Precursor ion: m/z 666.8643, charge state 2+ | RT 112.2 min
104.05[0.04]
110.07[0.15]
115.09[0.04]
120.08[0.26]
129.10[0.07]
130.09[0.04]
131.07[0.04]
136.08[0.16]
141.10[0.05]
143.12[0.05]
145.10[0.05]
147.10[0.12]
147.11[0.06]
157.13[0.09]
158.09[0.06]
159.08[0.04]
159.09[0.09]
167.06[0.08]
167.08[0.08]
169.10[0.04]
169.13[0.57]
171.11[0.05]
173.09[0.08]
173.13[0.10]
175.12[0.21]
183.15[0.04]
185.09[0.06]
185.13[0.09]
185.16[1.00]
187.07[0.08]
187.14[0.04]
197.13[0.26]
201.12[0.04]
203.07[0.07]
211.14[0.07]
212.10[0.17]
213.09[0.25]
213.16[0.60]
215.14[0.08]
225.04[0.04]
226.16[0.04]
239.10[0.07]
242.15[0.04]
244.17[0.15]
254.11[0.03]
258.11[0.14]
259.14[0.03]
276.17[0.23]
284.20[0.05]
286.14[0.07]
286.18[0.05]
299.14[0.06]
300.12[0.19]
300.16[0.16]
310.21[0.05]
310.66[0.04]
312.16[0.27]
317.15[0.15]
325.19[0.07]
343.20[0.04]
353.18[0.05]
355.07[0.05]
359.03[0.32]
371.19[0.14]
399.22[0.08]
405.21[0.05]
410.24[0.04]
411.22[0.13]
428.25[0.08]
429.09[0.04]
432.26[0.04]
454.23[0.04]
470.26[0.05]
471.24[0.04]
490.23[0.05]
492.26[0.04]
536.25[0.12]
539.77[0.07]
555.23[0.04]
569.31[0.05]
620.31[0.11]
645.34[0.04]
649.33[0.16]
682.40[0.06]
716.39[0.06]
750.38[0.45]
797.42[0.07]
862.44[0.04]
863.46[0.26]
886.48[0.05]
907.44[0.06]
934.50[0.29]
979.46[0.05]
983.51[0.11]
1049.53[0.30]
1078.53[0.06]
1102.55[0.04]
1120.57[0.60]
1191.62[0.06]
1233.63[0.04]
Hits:
1. VLADALTIMETR (99%)
Modified residues: none
Precursor error: +1.6 ppm
Cleavages seen: 10 of 11
Source protein: AAA+ ATPase domain-containing protein (CHLRE_02g107050v5, A0A2K3E2P7)
Taxon: Chlamydomonas reinhardtii
Precursor neutral mass: 1331.714 Da
Order not fixed by the main ion series: V1-L2
Explained peaks:
185.16 → a2
213.16 → b2
1120.57 → y10
750.38 → y6
1049.53 → y9
934.50 → y8
863.46 → y7
276.17 → y2
175.12 → y1
300.16 → internal LAD
649.33 → y5
371.19 → internal LADA
258.11 → internal ADA
536.25 → y4
399.22 → b4
158.09 → y1-NH3
284.20 → b3
405.21 → y3
286.18 → internal ALT
470.26 → b5
1102.55 → y10-H2O
104.05 → imm M
259.14 → y2-NH3

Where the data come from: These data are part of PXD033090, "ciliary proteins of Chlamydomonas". Sample from Chlamydomonas reinhardtii. The sample: strain: 21gr (CC-1690, mt+); genotype: wild type; material: cilia. Digestion of the proteins employed trypsin. The fragmentation method was HCD, and the measurements were made on Q Exactive HF.